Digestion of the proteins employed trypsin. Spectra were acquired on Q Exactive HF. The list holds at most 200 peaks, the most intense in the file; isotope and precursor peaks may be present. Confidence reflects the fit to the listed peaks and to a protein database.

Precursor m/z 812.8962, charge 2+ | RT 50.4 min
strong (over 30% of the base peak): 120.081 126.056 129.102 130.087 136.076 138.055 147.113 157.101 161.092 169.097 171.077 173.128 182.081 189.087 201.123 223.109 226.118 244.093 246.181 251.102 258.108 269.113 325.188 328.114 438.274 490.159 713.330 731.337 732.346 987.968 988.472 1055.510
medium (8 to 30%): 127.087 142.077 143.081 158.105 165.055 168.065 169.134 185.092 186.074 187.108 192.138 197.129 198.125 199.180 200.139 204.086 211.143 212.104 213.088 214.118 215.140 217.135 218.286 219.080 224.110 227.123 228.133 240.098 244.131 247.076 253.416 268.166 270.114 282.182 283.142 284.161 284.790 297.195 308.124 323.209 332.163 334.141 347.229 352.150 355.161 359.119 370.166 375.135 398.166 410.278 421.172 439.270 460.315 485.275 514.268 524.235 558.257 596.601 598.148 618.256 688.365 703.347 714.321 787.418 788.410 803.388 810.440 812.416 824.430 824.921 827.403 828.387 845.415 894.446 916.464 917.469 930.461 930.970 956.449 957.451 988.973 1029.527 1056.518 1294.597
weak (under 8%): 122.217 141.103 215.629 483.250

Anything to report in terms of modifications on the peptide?
Nope.

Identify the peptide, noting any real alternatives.
MDQDKLPQVISTSY
Posterior probability: 0.99

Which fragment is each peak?
136.076 Imm-Y
182.081 y1
219.080 a2
247.076 b2
251.102 y2-H2O
269.113 y2
270.114 y2 M+1
325.188 int PQV
352.150 y3-H2O
359.119 int DQD
370.166 y3
375.135 b3
438.274 int LPQV
485.275 int QDKL
490.159 b4
618.256 b5
703.347 a6
713.330 b6-H2O
714.321 b6-NH3
731.337 b6
732.346 b6 M+1
828.387 b7
894.446 y8
956.449 b8
957.451 b8 M+1
1055.510 b9
1056.518 b9 M+1

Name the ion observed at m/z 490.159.
Ion b4 is the peak at m/z 490.159: the first 4 residues (MDQD), charge 1+.

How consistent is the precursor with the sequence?
We calculate m/z 812.8980, so the error is -2.2 ppm.